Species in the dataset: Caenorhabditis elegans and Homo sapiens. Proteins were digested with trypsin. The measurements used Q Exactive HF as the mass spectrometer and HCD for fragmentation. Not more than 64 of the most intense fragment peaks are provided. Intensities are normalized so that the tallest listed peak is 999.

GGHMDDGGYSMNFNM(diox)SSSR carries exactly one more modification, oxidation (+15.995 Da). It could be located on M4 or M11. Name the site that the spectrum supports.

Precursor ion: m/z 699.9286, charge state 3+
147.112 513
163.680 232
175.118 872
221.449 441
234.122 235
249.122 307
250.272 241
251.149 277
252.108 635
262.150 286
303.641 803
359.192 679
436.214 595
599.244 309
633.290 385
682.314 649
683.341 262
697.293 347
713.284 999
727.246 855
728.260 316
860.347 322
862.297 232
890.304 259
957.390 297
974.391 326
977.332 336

The ion evidence from b8+ at 727.246, b9+ at 890.304 and b10+ at 977.332 matches a modified M11 and not a modification on M4. It sits on M11: GGHMDDGGYSM(ox)NFNM(diox)SSSR.

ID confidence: probable
Peaks accounted for: y1+ at 175.118; y2+ at 262.150; y4+ at 436.214; y5+ at 599.244; y6+ at 713.284; y7+ at 860.347; y8+ at 974.391; b3+ at 252.108; b8+ at 727.246; b9+ at 890.304; b10+ at 977.332